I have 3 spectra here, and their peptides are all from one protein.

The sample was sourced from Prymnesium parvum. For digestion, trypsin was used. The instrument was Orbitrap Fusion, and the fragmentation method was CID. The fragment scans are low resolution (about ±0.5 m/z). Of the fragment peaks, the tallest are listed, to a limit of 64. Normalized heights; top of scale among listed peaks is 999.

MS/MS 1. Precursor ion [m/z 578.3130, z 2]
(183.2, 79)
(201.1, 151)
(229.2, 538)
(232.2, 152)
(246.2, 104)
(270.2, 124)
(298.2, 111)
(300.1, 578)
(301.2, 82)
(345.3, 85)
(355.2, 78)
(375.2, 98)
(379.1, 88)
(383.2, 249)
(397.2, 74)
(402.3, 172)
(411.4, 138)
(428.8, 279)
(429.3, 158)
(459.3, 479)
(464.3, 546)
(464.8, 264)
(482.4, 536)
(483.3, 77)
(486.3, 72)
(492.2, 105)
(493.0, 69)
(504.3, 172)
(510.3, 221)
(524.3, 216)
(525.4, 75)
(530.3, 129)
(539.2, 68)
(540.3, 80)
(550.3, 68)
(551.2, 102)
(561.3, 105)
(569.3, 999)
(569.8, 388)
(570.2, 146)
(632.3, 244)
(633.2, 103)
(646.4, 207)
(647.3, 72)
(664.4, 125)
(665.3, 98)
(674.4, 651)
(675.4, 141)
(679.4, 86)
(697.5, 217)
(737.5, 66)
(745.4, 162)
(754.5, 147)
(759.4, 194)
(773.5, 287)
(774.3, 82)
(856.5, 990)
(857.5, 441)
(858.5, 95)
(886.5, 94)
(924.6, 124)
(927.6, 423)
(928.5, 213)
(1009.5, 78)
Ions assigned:
246.2	y2
375.2	y3
504.3	y4
646.4	y6
759.4	y7
856.5	y8
428.8	y8^2
927.6	y9
464.3	y9^2
229.2	b2
300.1	b3
397.2	b4
510.3	b5
1009.5	b10
486.3	y4-H2O
379.1	b4-H2O
201.1	a2
569.3	precursor-H2O^2
647.3	y6 isotope
857.5	y8 isotope
928.5	y9 isotope
Rank 1: LDAPLAAEEVK
Confidence: 99%
Other possibilities: none

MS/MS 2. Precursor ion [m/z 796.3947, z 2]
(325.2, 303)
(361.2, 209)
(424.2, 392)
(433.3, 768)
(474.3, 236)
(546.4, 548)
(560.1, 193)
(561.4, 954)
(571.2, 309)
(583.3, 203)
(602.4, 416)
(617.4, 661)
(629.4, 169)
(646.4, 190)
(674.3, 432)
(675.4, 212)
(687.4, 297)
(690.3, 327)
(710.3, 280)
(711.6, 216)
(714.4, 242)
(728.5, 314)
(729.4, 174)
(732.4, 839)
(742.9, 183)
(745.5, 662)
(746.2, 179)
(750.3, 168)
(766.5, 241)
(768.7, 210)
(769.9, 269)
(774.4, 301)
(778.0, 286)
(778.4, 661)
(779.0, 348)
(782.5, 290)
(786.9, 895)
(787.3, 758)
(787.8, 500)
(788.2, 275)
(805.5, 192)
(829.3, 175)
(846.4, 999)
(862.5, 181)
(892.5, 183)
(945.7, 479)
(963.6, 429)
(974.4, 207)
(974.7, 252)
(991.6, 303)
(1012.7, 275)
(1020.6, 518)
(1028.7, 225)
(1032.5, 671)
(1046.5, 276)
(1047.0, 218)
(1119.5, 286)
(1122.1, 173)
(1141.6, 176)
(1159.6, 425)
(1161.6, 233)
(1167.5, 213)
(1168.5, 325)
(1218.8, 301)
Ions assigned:
433.3	y4
546.4	y5
617.4	y6
745.5	y7
846.4	y8
945.7	y9
1032.5	y10
1161.6	y11
1046.5	b10
1159.6	b11
629.4	b6-H2O
1141.6	b11-H2O
787.3	precursor-H2O^2
Rank 1: LSTEESVTQALSNGR
Confidence: 99%
Other possibilities: none

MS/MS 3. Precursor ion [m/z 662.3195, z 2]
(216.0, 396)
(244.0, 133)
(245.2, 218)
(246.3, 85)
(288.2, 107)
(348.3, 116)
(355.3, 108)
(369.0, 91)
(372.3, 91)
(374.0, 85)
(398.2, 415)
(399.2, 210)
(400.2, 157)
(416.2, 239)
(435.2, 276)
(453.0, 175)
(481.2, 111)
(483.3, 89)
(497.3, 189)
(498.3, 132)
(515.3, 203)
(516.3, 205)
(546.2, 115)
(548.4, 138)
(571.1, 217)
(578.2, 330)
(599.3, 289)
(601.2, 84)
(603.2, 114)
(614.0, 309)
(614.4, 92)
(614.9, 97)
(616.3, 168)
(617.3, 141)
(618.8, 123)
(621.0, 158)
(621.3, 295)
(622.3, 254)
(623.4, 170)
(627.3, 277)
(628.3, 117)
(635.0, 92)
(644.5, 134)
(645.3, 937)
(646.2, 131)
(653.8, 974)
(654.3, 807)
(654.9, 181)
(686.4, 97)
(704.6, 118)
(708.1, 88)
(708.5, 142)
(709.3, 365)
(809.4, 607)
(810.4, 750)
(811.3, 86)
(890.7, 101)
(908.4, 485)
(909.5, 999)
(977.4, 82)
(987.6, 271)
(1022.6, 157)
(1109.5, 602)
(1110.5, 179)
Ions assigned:
348.3	y4
435.2	y5
621.3	y7
809.4	y9
908.4	y10
618.8	y13^2
216.0	b2
416.2	b4
515.3	b5
616.3	b6
398.2	b4-H2O
497.3	b5-H2O
599.3	b6-NH3
686.4	b7-NH3
Rank 1: SQSIVTSGESGSGK
Confidence: 99%
Other possibilities: none

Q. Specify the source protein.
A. Myosin motor domain-containing protein (AB1Y20_003988, A0AB34J8H1).